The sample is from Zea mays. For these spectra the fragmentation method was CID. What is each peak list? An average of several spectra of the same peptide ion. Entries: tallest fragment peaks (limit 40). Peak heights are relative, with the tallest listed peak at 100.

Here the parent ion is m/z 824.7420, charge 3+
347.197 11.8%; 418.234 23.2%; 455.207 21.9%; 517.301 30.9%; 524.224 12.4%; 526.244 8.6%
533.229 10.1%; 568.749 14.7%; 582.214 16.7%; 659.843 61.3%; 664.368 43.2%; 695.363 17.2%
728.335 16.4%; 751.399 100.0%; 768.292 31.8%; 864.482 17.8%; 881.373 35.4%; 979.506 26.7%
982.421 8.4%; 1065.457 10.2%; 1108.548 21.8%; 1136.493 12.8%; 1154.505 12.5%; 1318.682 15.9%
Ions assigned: 347.197 y3 | 418.234 y4 | 455.207 PIED internal | 517.301 y5 | 582.214 b5 | 659.843 y12++ | 664.368 y6 | 695.363 y13++ | 751.399 y7 | 768.292 b6 | 864.482 y8 | 881.373 b7 | 979.506 y9 | 982.421 b8 | 1065.457 b9-H2O | 1108.548 y10 | 1136.493 b10-H2O | 1154.505 b10 | 1318.682 y12
Best hit: YTDAMWITTAPIEDISFVAATR [secure, 99%]
PTMs: none
Chemical formula: C112H170N26O35S
Monoisotopic mass: 2471.2043 Da
Residues whose order the peaks leave open: Y1-M5, P11-I12, A20-R22